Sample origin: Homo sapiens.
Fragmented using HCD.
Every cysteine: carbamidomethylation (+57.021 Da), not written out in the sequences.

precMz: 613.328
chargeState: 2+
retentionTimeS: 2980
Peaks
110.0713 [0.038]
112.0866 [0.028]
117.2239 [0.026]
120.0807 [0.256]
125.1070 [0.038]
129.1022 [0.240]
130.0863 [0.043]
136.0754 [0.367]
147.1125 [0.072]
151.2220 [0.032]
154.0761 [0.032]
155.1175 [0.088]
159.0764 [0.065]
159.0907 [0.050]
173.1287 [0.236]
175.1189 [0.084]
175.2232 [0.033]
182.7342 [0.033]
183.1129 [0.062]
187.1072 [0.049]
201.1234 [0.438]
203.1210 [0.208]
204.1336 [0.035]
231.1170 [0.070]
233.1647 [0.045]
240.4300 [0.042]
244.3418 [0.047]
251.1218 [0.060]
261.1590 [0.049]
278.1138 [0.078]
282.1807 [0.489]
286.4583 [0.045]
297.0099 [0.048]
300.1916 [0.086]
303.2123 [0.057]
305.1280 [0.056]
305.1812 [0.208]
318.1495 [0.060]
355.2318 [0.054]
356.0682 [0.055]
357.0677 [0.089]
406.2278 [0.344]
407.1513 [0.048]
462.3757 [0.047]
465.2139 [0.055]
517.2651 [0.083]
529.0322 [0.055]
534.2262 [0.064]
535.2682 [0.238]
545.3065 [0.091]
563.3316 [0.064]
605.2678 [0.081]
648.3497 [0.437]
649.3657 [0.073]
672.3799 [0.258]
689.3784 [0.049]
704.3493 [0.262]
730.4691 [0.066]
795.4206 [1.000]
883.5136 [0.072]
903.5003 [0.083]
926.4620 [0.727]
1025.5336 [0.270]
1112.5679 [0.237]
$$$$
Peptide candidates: {"LSVMFIETSAK": 0.99}
PTMs: none
Elemental formula: C55H92N12O17S
Calculated mass: 1224.6424 Da
Share of listed intensity explained: 68%
Taxon: Homo sapiens
Precursor neutral mass: 1224.641 Da
Peak annotations: Imm-F = 120.08 | y1-18 = 129.10 | y1-17 = 130.09 | y1 = 147.11 | internal SA = 159.08 | a2 = 173.13 | b2-18 = 183.11 | internal SV = 187.11 | b2 = 201.12 | internal VM-28 = 203.12 | internal VM = 231.12 | internal FI-28 = 233.16 | internal FI = 261.16 | b3-18 = 282.18 | b3 = 300.19 | y3 = 305.18 | internal SVM = 318.15 | y4 = 406.23 | internal SVMF = 465.21 | y5-18 = 517.27 | y5 = 535.27 | y6 = 648.35 | y7 = 795.42 | y8 = 926.46 | y9 = 1025.53 | y10 = 1112.57